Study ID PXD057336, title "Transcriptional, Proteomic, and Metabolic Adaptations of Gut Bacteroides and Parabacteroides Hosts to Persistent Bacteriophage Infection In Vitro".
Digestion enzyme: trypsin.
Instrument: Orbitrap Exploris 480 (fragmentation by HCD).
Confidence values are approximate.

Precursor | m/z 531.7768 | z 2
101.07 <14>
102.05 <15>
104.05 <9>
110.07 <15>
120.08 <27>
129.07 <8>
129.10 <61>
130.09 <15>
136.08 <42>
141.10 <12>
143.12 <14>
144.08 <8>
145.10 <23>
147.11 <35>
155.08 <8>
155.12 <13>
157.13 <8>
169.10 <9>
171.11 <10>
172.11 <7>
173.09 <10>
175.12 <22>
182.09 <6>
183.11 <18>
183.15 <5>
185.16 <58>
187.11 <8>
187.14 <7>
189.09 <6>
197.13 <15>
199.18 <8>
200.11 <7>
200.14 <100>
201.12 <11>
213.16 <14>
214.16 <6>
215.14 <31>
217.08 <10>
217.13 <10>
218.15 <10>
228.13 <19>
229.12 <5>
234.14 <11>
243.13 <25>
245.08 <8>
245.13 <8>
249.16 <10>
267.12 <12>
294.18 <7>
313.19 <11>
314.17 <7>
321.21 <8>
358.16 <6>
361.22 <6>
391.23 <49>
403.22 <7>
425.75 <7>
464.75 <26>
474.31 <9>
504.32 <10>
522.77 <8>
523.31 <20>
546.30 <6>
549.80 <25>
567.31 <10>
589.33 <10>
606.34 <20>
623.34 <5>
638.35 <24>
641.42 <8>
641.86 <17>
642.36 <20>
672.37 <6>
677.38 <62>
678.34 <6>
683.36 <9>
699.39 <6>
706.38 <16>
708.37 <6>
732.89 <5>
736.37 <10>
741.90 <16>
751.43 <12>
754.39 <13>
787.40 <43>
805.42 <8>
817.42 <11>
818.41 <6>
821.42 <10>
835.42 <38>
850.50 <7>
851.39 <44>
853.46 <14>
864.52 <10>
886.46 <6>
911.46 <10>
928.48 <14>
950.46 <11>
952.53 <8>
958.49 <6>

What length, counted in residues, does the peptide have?
9 residues long.

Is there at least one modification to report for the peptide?
No modifications to list.

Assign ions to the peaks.
- y1+, 147.11
- y2+, 294.18
- y3+, 391.23
- y6+, 706.38
- y7+, 835.42
- b2+, 228.13
- y1-H2O+, 129.10
- y1-NH3+, 130.09
- a2+, 200.14
- precursor-H2O++, 522.77
- imm E, 102.05
- imm F, 120.08

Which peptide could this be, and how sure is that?
NIESDIPFK
Confidence: almost certain, 99%

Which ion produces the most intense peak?
m/z 200.14: a2+, the first 2 residues (NI), charge 1+, minus CO.